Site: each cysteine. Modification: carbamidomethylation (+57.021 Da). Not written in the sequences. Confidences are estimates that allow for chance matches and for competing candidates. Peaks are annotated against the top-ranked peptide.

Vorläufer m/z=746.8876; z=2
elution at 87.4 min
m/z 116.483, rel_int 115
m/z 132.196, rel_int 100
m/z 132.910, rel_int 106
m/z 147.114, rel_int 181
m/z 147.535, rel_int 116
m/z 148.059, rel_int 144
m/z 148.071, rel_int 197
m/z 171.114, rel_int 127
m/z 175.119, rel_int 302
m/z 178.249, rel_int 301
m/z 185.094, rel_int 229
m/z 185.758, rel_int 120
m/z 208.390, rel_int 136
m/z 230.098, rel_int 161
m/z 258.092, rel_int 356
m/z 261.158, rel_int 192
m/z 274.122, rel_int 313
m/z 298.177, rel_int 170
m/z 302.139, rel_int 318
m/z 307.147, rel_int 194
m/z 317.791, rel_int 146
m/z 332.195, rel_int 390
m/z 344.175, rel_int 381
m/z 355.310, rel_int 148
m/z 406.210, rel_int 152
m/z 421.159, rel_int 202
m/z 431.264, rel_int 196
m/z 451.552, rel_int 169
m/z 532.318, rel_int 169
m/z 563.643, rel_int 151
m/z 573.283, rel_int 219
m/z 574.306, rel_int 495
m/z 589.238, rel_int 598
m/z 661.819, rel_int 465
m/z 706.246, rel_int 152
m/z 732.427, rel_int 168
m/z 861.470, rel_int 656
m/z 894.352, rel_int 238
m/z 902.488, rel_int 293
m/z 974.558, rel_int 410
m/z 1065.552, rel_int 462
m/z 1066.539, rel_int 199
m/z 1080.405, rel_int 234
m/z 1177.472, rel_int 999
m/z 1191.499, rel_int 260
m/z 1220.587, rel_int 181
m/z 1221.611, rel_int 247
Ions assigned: 147.114 = y1 +K | 261.158 = y3 +GG | 332.195 = y4 +A | 431.264 = y5 +V | 532.318 = y6 +T | 732.427 = y8 +TV | 861.470 = y9 +E | 974.558 = y10 +I | 1221.611 = y12 +SC | 171.114 = b2 +LG
Peptide call: LGTSCIETVTVAGGK 99%
Modifications: only the fixed ones; Cleavages seen: 10 of 14; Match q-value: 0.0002; Neutral mass: 1491.761 Da

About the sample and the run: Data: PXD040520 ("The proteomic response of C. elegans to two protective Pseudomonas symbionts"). The sample was obtained from Caenorhabditis elegans. Cleaved with trypsin. Instrument: Orbitrap Fusion Lumos, HCD.